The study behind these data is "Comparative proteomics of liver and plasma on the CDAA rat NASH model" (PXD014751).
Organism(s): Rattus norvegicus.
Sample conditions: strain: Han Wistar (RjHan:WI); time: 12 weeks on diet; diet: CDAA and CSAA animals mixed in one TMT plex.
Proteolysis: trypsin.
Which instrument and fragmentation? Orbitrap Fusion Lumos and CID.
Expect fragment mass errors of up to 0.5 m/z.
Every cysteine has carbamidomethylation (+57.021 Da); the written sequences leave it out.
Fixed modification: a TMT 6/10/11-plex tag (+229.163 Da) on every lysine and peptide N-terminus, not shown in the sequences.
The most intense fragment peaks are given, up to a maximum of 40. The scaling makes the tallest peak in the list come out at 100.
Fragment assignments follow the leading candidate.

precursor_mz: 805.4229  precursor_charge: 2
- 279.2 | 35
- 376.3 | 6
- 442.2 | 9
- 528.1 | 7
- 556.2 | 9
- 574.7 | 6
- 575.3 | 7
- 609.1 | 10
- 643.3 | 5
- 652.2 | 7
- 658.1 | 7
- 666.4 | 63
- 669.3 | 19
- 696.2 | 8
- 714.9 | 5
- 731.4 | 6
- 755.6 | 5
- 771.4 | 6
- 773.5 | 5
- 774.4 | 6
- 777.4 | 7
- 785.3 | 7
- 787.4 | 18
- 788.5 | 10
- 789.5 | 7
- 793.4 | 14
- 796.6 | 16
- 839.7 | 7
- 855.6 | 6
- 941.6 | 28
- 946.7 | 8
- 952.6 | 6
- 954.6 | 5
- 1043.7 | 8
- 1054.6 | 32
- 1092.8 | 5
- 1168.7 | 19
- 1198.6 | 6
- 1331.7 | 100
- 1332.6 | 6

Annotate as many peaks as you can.
mz,ion
1331.7,b10
279.2,y2
1054.6,b8
941.6,b7
1168.7,b9
669.3,y5
796.6,p-H2O 2+
442.2,y3
556.2,y4
1332.6,b10 M+1
771.4,b5
643.3,b4

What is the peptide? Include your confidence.
NLADQGIINYPY
ID confidence: 0.99
Competing matches: none found

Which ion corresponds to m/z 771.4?
You are looking at b5 at m/z 771.4, which corresponds to the first 5 residues (NLADQ), charge 1+.

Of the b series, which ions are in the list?
b4, b5, b7, b8, b9 and b10.

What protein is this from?
von Willebrand factor A domain-containing protein 8 (Vwa8, A0A0G2K3W1), residues 963 to 974 (not unique: other genes encoding it, 1).

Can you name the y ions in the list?
y2, y3, y4 and y5.